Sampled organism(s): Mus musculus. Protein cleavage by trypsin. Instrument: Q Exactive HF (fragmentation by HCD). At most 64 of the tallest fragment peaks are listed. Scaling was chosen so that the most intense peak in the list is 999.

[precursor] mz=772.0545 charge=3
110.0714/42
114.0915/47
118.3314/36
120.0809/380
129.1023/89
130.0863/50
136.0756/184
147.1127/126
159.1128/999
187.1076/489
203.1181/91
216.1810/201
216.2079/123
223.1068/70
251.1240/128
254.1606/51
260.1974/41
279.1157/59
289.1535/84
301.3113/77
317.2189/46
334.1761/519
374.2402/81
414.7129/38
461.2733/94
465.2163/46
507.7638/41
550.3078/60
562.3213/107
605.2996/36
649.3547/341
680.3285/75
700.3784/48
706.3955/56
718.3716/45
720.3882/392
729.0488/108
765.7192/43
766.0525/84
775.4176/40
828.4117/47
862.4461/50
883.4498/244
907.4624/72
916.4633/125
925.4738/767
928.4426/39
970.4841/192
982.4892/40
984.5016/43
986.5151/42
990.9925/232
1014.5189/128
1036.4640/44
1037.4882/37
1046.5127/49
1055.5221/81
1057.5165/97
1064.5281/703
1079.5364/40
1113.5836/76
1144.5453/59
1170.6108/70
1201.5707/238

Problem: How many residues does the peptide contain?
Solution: Residues: 23.

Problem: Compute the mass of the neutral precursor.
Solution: 2313.142 Da. Working: subtract the proton mass 1.00728 from the m/z, then multiply by 3.

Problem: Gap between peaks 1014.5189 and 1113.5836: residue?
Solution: Delta = 99.0647; match: valine (V) (residue mass 99.0684).

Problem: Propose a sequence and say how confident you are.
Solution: SVFMPRPQAVGSSSYASTSGGLK (confident, 99%)

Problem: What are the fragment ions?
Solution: 120.0809: Imm-F, 129.1023: y1-H2O, 130.0863: y1-NH3, 136.0756: Imm-Y, 147.1127: y1, 159.1128: y3++, 187.1076: b2, 254.1606: int(PR), 260.1974: y2, 279.1157: int(FM), 317.2189: y3, 334.1761: b3, 374.2402: y4, 461.2733: y5, 465.2163: b4, 507.7638: b9++, 550.3078: int(PRPQA), 562.3213: y6, 649.3547: y7, 718.3716: b6, 720.3882: y8, 766.0525: precursor-H2O+++, 883.4498: y9, 916.4633: y19-H2O++, 925.4738: y19++, 970.4841: y10, 982.4892: y20-NH3++, 990.9925: y20++, 1014.5189: b9, 1055.5221: y21-H2O++, 1057.5165: y11, 1064.5281: y21++, 1113.5836: b10, 1144.5453: y12, 1170.6108: b11, 1201.5707: y13

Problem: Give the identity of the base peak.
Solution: m/z 159.1128 is labelled y3++, which refers to the last 3 residues (GLK), charge 2+.

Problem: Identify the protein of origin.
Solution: BRISC complex subunit Abraxas 2 (Abraxas2, Q3TCJ1), residues 328 to 350.

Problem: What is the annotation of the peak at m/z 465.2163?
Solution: Assignment for m/z 465.2163: b4, i.e. the first 4 residues (SVFM), charge 1+.